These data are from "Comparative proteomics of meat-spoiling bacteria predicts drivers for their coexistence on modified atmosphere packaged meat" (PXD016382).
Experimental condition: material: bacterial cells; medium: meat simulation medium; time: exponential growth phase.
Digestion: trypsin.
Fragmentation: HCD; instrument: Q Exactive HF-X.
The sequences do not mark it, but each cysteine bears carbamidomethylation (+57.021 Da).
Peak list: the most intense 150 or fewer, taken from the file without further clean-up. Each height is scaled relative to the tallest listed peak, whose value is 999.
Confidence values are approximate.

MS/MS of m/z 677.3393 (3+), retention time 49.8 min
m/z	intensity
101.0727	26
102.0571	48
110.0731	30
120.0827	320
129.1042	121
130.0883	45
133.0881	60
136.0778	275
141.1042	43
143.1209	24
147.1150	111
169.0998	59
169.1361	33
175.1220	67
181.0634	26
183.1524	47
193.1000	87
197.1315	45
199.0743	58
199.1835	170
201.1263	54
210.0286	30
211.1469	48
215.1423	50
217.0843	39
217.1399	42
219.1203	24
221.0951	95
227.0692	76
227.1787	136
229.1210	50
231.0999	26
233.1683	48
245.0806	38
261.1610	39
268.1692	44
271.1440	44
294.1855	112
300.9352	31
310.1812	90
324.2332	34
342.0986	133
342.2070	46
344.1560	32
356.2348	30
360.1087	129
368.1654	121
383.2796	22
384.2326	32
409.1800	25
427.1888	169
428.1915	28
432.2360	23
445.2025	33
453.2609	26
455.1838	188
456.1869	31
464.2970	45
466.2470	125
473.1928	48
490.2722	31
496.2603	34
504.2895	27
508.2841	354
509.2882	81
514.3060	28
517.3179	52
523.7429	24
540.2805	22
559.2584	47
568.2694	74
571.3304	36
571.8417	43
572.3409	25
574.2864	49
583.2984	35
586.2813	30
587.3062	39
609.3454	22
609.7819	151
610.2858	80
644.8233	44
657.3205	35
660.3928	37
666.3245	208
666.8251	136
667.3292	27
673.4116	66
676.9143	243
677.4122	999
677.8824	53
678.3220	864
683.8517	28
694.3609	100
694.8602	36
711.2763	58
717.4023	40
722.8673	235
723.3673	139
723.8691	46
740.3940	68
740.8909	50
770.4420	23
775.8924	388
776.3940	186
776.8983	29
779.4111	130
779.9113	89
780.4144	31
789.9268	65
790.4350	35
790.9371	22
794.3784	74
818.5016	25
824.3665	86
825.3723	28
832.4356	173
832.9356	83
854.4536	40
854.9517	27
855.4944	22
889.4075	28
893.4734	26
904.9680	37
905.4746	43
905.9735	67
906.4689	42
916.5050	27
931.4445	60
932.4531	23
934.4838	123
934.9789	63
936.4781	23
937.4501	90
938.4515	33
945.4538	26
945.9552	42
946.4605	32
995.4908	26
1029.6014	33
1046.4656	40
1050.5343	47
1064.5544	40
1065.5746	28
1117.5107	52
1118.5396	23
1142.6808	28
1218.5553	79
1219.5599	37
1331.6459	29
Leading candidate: EDDLLIITADHGNDPTYK (confidence 99%)
Error: +15.8 ppm | Cleavages seen: 13 of 17 | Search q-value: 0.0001 | Organism: Brochothrix thermosphacta | Precursor neutral mass: 2028.996 Da | Order not fixed by the main ion series: E1-D2, G12-D14, P15-T16
Marked peaks:
mz,ion
508.2841,y4
136.0778,Imm-Y
722.8673,y13^2
666.3245,y12^2
455.1838,b4-18
609.7819,y11^2
723.3673,y13^2 iso1
666.8251,y12^2 iso1
342.0986,b3-18
779.4111,y14^2
360.1087,b3
129.1042,y1-18
147.1150,y1
310.1812,y2
779.9113,y14^2 iso1
509.2882,y4 iso1
610.2858,y11^2 iso1
1218.5553,y11
227.0692,b2-18
794.3784,y7
568.2694,b5-18
931.4445,y8
1117.5107,y10
102.0571,a1
473.1928,b4
559.2584,y10^2
342.2070,int. DLL
723.8691,y13^2 iso2
130.0883,y1-17
1046.4656,y9
217.0843,a2
245.0806,b2
1219.5599,y11 iso1
657.3205,y12-18^2
445.2025,a4
456.1869,b4-18 iso1
780.4144,y14^2 iso2
490.2722,y4-18
586.2813,b5
110.0731,Imm-H
1331.6459,y12
667.3292,y12^2 iso2
893.4734,y16^2
523.7429,y9^2
932.4531,y8 iso1